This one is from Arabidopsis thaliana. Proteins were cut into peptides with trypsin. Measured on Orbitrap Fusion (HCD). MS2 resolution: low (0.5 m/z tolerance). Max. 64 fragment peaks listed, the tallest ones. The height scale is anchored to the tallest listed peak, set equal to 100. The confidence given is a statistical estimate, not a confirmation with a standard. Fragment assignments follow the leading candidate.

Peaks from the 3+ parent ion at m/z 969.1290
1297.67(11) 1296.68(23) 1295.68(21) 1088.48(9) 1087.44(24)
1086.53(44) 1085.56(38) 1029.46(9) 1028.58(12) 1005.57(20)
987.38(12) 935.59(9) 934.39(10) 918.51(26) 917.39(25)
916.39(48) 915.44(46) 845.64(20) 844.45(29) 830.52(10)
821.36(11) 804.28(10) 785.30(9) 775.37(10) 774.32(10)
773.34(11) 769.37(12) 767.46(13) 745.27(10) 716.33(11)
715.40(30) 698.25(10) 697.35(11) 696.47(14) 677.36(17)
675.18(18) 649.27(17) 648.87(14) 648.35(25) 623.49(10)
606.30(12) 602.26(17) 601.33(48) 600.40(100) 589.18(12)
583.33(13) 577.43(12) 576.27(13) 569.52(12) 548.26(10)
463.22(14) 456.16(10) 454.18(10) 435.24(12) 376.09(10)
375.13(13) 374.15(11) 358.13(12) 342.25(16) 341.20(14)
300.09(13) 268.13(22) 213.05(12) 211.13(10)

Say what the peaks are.
y(3) 374.15; y(5) 600.40; y(6) 715.40; y(7) 844.45; y(8) 915.44; y(9) 1028.58; y(10) 1085.56; y(12) 1295.68; y(12)²⁺ 648.35; y(21)²⁺ 1086.53; b(3) 300.09; b(4) 463.22; b(5) 576.27; b(6) 677.36; b(8) 821.36; b(9) 934.39; b(10) 1005.57; b(14)²⁺ 675.18; y(5)-NH3 583.33; b(9)-H2O 916.39; a(4) 435.24; a(5) 548.26; y(5) 13C 601.33; y(7) 13C 845.64; b(9)-H2O 13C 917.39; y(9) 13C 1029.46

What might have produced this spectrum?
SPDYLTGSLAGDNGFDPLGLAEDPENLK
Est. probability: 99%

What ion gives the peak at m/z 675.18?
The ion observed at m/z 675.18 is b(14)²⁺. It represents the first 14 residues (SPDYLTGSLAGDNG), charge 2+.

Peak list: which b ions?
b3, b4, b5, b6, b8, b9, b10 and b14.

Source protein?
Chlorophyll a-b binding protein 4, chloroplastic (LHCA4, P27521), residues 63 to 90.

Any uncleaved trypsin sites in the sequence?
None.